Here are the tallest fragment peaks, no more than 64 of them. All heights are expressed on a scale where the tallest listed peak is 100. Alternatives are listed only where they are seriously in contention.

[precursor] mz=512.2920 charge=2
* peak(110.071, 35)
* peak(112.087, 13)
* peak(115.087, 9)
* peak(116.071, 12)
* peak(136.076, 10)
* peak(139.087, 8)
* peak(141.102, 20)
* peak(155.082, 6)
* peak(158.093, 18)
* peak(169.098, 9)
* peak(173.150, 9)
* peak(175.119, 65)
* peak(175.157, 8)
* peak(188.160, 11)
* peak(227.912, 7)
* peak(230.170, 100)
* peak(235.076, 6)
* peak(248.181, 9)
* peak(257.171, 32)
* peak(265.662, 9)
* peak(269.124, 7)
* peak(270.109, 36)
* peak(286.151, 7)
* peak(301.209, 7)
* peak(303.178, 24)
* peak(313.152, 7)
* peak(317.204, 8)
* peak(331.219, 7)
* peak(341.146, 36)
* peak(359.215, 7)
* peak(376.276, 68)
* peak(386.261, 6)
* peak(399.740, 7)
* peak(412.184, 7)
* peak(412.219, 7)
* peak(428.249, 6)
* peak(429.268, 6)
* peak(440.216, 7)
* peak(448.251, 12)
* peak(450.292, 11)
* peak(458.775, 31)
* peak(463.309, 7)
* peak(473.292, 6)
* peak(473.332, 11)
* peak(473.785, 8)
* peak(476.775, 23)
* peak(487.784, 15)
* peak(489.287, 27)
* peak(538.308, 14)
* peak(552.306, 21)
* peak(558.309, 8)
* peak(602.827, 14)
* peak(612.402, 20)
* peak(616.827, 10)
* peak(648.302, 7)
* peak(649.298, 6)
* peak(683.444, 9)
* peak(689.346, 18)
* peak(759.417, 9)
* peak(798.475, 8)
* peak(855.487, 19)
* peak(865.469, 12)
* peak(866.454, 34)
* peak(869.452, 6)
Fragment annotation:
intact tag: 230.170
y1: 376.276
internal PGD: 270.109
b4: 341.146
immonium H: 110.071
y7^2: 476.775
y3: 612.402
a2: 141.102
y6: 855.487
y4: 683.444
b2: 169.098
y5: 798.475
a4: 313.152
b7: 648.302
b5: 412.184
y5^2: 399.740
internal PGDAV: 440.216
y6^2: 428.249
Putative peptide: APGDAVHK[TMT6plex]
Probability correct: 99%
Other candidates: none
PTMs: a TMT 6/10/11-plex tag on K8
Molecular formula: C42[13C]4H75N12[15N]O13
Calculated monoisotopic mass: 1022.5712 Da
Mass error: -1.7 ppm
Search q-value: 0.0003
From protein: Mothers against decapentaplegic homolog 4 (SMAD4, Q13485)
Protein positions: 421-428
Protein's organism: Homo sapiens
Order not shown by the fragments: V6-H7

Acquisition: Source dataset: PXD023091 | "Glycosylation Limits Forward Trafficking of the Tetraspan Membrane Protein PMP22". The origin of the sample is Homo sapiens. Conditions of this sample: strain: HEK293; material: cell lysate; treatment: anti-myc co-immunoprecipitation (PMP22 bait); extract: anti-myc immunoprecipitate; method: TMT 6-plex, MudPIT LC-MS/MS. The digest was prepared with trypsin. Fragmentation mode: HCD.